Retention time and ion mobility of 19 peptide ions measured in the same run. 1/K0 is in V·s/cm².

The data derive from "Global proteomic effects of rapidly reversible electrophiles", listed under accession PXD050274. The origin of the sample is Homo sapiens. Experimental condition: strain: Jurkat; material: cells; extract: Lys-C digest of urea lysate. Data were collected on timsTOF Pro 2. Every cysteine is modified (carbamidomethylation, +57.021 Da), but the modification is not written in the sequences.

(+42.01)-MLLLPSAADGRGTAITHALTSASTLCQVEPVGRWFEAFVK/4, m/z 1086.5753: 55.2 min, 1/K0 1.163
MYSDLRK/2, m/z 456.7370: 16.4 min, 1/K0 0.808
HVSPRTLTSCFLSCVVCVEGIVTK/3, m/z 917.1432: 45.6 min, 1/K0 1.022
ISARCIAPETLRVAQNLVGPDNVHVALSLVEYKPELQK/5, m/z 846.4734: 43.4 min, 1/K0 1.064
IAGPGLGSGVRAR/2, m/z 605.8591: 20.9 min, 1/K0 0.965
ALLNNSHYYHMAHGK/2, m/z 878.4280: 19.9 min, 1/K0 1.125
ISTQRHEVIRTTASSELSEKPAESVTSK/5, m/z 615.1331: 20.7 min, 1/K0 0.938
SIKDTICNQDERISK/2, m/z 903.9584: 21.7 min, 1/K0 1.108
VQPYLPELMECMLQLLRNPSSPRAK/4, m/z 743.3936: 54.4 min, 1/K0 0.956
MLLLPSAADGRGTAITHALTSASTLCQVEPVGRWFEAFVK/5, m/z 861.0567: 50.0 min, 1/K0 1.057
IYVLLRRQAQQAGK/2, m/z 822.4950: 22.5 min, 1/K0 1.085
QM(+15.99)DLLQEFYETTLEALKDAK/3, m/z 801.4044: 55.2 min, 1/K0 1.035
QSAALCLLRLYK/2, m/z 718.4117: 36.0 min, 1/K0 1.038
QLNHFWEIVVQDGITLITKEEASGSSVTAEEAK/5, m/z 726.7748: 54.7 min, 1/K0 0.958
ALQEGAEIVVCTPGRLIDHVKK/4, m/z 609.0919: 31.6 min, 1/K0 0.876
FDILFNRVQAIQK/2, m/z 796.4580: 35.9 min, 1/K0 1.069
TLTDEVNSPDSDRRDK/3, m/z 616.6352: 17.8 min, 1/K0 0.826
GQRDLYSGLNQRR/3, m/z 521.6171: 23.9 min, 1/K0 0.848
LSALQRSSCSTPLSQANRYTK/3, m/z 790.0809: 24.0 min, 1/K0 1.039